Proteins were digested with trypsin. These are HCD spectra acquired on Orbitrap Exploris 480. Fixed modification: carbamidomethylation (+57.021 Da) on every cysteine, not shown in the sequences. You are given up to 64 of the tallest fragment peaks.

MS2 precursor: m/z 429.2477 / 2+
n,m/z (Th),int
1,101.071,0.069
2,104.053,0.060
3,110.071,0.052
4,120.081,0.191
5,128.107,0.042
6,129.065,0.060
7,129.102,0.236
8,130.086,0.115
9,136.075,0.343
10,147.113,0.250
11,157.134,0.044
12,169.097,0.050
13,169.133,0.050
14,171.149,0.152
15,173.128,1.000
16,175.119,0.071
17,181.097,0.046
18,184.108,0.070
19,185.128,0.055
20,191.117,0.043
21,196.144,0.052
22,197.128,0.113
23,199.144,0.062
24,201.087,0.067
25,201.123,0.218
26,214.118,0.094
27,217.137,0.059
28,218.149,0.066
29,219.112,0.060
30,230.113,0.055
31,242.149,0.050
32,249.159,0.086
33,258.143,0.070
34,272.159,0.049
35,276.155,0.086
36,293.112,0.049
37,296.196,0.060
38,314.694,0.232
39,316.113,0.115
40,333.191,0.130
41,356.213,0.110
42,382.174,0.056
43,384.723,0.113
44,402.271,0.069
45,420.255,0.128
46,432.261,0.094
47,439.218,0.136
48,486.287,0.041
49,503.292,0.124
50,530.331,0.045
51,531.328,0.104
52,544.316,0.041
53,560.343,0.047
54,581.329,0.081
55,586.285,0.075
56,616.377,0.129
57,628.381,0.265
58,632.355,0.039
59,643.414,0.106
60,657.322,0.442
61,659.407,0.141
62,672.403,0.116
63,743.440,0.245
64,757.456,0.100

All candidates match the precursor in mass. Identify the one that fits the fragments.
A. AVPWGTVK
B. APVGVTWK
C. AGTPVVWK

Selected: C, AGTPVVWK.

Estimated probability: 99%
Peak labels:
- 147.113: y1
- 333.191: y2
- 432.261: y3
- 531.328: y4
- 628.381: y5
- 314.694: y5²⁺
- 129.065: b2
- 230.113: b3
- 129.102: y1-H2O
- 130.086: y1-NH3
- 356.213: y6-H2O²⁺
- 384.723: y7-H2O²⁺
- 101.071: a2
- 296.196: internal PVV
Likely interfering peptide: VNIQLAAK/2 at m/z 428.77, with b2 214.118, y2 218.149, y4 402.271, y5 530.331, y6 643.414, y7 757.456